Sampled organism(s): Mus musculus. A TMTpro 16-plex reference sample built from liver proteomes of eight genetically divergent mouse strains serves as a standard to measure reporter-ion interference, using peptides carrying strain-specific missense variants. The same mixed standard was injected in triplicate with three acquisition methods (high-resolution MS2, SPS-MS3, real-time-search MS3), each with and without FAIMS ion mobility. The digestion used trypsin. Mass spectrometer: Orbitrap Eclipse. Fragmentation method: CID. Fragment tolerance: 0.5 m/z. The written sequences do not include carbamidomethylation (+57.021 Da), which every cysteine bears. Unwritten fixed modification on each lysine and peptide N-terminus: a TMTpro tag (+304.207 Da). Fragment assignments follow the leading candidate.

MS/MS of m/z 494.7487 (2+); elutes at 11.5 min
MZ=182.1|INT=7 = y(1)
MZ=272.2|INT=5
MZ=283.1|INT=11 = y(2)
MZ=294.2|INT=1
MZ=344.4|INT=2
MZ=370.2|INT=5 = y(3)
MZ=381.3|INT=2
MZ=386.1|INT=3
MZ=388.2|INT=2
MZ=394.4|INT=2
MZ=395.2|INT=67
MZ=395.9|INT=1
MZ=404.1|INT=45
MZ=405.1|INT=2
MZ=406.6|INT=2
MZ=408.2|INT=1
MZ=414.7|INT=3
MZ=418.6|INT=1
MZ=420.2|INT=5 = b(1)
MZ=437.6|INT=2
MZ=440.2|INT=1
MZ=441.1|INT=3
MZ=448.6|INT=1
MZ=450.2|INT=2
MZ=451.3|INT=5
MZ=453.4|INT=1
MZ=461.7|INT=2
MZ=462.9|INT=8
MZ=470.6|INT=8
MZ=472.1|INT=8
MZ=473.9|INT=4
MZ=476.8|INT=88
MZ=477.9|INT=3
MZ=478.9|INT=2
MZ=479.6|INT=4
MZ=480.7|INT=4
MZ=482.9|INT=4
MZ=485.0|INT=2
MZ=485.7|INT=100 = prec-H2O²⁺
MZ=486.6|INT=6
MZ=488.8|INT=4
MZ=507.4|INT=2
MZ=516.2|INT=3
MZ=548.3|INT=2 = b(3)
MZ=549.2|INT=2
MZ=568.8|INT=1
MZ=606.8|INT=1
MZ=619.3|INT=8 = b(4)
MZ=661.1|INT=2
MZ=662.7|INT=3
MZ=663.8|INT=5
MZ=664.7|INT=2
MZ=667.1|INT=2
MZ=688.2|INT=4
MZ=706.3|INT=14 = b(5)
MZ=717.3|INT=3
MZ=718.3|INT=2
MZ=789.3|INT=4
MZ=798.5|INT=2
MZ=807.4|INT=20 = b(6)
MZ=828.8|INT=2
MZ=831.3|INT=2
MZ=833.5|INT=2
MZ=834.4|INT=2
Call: DAGASTY
Assignment confidence: 95%
Intensity explained: 33%
Bond coverage: 5 of 6
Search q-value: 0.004
Protein's organism: Mus musculus